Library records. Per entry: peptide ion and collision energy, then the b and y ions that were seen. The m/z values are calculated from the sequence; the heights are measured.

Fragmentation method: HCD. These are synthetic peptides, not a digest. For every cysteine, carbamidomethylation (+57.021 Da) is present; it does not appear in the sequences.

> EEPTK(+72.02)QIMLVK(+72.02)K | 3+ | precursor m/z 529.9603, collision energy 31
147.1128 23 y1
259.0925 15 b2
280.1943 2 y4++
329.1581 27 b5++
345.7146 5 y5++
347.2289 68 y2
356.1452 6 b3
393.1874 12 b6++
446.2973 67 y3
515.2497 4 b8++
559.3813 93 y4
571.7917 1 b9++
616.8678 1 y9++
657.3090 15 b5
665.3942 12 y10++
690.4219 100 y5
721.3840 1 b11++
785.3676 39 b6
803.5059 25 y6
898.4517 11 b7
931.5645 5 y7
1029.4921 4 b8

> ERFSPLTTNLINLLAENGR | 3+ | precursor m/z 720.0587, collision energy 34
175.1190 71 y1
232.1404 12 y2
346.1833 20 y3
416.2216 14 b7++
520.2514 20 b4
546.2631 80 y5
580.3090 41 b10++
659.3471 59 y6
730.3882 25 b6
772.4312 29 y7
831.4359 14 b7
886.4741 100 y8
932.4836 17 b8
999.5582 47 y9
1046.5265 57 b9
1159.6106 38 b10

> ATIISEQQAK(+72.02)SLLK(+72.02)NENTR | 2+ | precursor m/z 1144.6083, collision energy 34
173.0921 7 b2
175.1190 19 y1
276.1666 11 y2
286.1761 25 b3
390.2096 27 y3
399.2602 12 b4
486.2922 5 b5
519.2521 17 y4
615.3223 4 b11++
615.3348 4 b6
633.2951 78 y5
743.3934 4 b7
833.4112 66 y6
871.4520 7 b8
942.4891 9 b9
946.4952 65 y7
1059.5793 36 y8
1146.6113 100 y9
1346.7274 63 y10
1417.7645 59 y11
1545.8231 33 y12
1673.8817 23 y13
1802.9243 10 y14
1889.9563 22 y15

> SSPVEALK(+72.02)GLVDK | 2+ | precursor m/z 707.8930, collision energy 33
147.1128 18 y1
175.0713 6 b2
262.1397 25 y2
272.1241 7 b3
361.2082 17 y3
371.1925 6 b4
474.2922 7 y4
531.3137 45 y5
571.2722 2 b6
572.3346 1 y10++
620.8610 32 y11++
731.4298 40 y6
844.5139 29 y7
915.5510 51 y8
1044.5935 100 y9
1054.5779 1 b10
1143.6620 30 y10
1240.7147 17 y11

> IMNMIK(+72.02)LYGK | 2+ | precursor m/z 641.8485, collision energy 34
147.1128 28 y1
204.1343 37 y2
245.1318 40 b2
359.1747 71 b3
367.1976 56 y3
480.2816 55 y4
490.2152 9 b4
680.3978 88 y5
793.4818 69 y6
924.5223 33 y7
1038.5652 100 y8
1169.6057 30 y9

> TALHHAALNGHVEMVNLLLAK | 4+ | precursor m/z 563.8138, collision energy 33
147.1128 42 y1
173.0921 59 b2
218.1499 68 y2
280.6506 6 b5++
316.1692 16 b6++
331.2340 56 y3
351.6877 16 b7++
375.1967 19 b11+++
408.2195 5 b12+++
423.2350 18 b4
444.3181 41 y4
451.2337 33 b13+++
493.7620 12 b10++
557.4021 15 y5
560.2939 14 b5
562.2914 52 b11++
610.6733 16 y17+++
611.8256 16 b12++
631.3311 12 b6
633.8655 10 y11++
656.3596 20 y18+++
662.3763 7 y12++
671.4450 41 y6
676.3469 100 b13++
694.0543 11 y19+++
702.3682 19 b7
717.7333 16 y20+++
719.3978 6 y13++
741.8672 70 b14++
770.5134 12 y7
791.4014 30 b15++
811.4584 13 y15++
815.4523 9 b8
846.9769 26 y16++
848.4229 50 b16++
901.5540 19 y8
904.9648 7 b17++
915.5063 33 y17++
986.5167 17 b10
1030.5966 41 y9
1129.6649 26 y10

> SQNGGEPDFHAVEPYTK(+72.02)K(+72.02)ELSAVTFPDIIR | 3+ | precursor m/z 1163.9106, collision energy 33
175.1190 17 y1
216.0979 14 b2
288.2030 7 y2
330.1408 4 b3
387.1623 2 b4
401.2871 31 y3
444.1837 1 b5
516.3140 3 y4
573.2263 7 b6
613.3668 53 y5
760.4352 34 y6
785.3060 1 b8
861.4828 89 y7
865.3763 1 b16++
932.3745 2 b9
960.5513 66 y8
965.4343 2 b17++
1031.5884 61 y9
1061.5752 2 y17++
1065.4923 5 b18++
1069.4333 9 b10
1118.6205 100 y10
1130.0137 4 b19++
1140.4705 11 b11
1231.7045 48 y11
1239.5389 16 b12
1360.7471 43 y12
1368.5815 40 b13
1459.2527 3 y24++
1560.8632 21 y13
1580.7955 2 y27++
1628.6976 8 b15
1637.8170 1 y28++
1729.7452 6 b16
1760.9792 5 y14
1862.0270 2 y15
1929.8613 4 b17

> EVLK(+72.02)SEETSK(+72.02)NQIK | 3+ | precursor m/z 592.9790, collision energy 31
147.1128 100 y1
229.1183 33 b2
260.1969 19 y2
342.2024 15 b3
351.7109 3 y5++
388.2554 5 y3
395.2269 9 y6++
445.7507 7 y7++
502.2984 33 y4
618.3093 11 y10++
702.4145 34 y5
718.3674 1 y11++
758.3931 5 b6
759.3701 7 b12++
789.4465 58 y6
824.4436 1 y13++
887.4357 15 b7
890.4942 30 y7
1019.5367 8 y8
1148.5793 3 y9
1235.6113 3 y10
1435.7275 1 y11
1517.7329 1 b12

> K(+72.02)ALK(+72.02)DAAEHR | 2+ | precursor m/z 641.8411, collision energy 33
175.1190 87 y1
272.1605 91 b2
312.1779 66 y2
385.2445 81 b3
441.2205 13 y3
449.7225 8 y7++
512.2576 22 y4
583.2947 45 y5
698.3217 100 y6
898.4377 47 y7
1011.5218 45 y8
1082.5588 17 y9